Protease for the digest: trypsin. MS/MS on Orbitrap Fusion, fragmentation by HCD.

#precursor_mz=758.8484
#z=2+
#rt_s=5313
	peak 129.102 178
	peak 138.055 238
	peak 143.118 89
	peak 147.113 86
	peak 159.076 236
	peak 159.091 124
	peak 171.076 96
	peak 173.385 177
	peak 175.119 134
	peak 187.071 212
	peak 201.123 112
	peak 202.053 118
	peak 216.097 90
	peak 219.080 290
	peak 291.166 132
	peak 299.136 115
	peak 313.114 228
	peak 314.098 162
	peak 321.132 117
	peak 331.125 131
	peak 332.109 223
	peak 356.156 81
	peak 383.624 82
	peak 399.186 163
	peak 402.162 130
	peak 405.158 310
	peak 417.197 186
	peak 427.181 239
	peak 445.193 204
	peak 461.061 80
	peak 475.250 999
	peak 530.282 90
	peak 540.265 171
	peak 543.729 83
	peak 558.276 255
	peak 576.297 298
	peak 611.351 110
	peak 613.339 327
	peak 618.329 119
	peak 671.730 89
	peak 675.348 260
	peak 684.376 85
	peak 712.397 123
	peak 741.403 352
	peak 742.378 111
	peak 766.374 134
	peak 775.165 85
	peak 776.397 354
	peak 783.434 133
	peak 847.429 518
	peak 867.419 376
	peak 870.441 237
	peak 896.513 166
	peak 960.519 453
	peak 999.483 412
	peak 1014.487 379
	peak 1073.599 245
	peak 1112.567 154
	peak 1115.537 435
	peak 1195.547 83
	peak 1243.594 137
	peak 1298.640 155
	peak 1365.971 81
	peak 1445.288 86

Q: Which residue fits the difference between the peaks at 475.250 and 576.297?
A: The interval measures 101.047 and matches threonine (T), residue mass 101.048.

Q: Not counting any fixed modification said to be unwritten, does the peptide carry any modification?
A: Yes, specifically oxidation to kynurenine on W9.

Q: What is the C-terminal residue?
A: Lysine, i.e. K.

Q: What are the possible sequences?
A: DASGATFTW[+3.9949]TPSSGK, very likely

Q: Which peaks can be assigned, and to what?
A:
147.113 y1
291.166 y3
475.250 y5
576.297 y6
766.374 y7
867.419 y8
1014.487 y9
1115.537 y10
558.276 y10++
1243.594 y12
187.071 b2
331.125 b4
402.162 b5
129.102 y1-H2O
313.114 b4-H2O
159.076 a2
216.097 internal-ASG
159.091 Imm-W

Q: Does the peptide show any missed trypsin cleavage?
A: Missed sites: 0.

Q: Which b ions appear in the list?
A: b2, b4 and b5.

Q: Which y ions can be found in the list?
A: y1, y3, y5, y6, y7, y8, y9, y10 and y12.

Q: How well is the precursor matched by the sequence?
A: -1.3 ppm, based on a calculated m/z of 758.8494.